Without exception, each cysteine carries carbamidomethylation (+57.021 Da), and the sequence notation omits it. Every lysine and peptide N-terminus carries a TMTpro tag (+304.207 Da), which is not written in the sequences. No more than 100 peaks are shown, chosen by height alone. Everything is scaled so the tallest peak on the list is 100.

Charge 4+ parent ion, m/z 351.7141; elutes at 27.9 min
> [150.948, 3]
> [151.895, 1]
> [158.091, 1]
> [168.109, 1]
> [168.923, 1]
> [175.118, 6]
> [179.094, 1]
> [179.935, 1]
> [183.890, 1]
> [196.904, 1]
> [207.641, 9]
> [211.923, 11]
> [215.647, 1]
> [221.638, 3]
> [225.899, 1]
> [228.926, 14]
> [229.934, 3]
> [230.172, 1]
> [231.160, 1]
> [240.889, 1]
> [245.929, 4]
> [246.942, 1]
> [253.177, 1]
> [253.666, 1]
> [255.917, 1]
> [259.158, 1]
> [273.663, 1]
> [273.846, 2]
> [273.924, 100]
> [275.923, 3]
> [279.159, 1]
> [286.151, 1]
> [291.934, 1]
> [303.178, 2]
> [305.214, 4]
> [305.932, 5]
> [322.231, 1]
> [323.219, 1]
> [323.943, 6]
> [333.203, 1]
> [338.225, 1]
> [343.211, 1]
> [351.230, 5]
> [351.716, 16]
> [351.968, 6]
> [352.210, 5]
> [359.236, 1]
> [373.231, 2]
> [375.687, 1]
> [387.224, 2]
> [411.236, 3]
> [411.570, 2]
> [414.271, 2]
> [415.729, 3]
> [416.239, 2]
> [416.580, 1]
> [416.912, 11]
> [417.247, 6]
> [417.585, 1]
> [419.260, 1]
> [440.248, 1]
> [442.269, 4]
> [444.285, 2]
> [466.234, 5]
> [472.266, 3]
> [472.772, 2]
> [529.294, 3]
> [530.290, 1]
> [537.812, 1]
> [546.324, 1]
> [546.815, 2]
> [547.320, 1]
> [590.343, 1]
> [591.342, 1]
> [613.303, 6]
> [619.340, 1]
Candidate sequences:
1. RLGGGLGGTRR (prob. 0.85)
2. another sequence or form (prob. 0.15)
Chemical formula: C52[13C]7H107N21[15N]2O16
Monoisotopic mass: 1402.8442 Da
Error: -12.0 ppm
Share of listed intensity explained: 14%
Cleavages seen: 5 of 10
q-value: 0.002
Observed mass: 1402.827 Da
Ion assignments: 158.09 -> y1-NH3 | 175.12 -> y1 | 231.16 -> b1(2+) | 351.72 -> prec(4+) | 351.97 -> prec(4+) M+1 | 373.23 -> b5(2+) | 387.22 -> y8(2+) | 415.73 -> y9(2+) | 472.27 -> y10(2+) | 472.77 -> y10(2+) M+1

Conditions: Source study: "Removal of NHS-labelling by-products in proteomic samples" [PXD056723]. Species listed for the study: Homo sapiens and Bos taurus. Protease: trypsin. Fragmentation was carried out by HCD, with Orbitrap Ascend as the instrument.